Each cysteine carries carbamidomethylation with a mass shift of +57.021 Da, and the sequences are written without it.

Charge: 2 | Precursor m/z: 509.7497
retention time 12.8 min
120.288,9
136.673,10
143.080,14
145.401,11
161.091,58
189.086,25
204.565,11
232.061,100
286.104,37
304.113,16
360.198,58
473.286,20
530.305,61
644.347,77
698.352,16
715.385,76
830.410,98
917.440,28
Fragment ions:
a2	161.09
b2	189.09
b3-H2O	286.10
b3	304.11
y3	360.20
y4	473.29
y5	530.31
y6	644.35
y7-NH3	698.35
y7	715.39
y8	830.41
y9	917.44
Putative peptide: TSDANGLGQR, firm, 99%
Theoretical neutral mass: 1017.4839 Da; Precursor error: +0.9 ppm; Precursor neutral mass: 1017.485 Da; Order taken from the database: G8-R10

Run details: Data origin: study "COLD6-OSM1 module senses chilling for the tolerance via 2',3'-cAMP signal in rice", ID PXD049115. Biological source: Oryza sativa. Proteins were digested with trypsin. Acquisition: HCD on Orbitrap Fusion Lumos.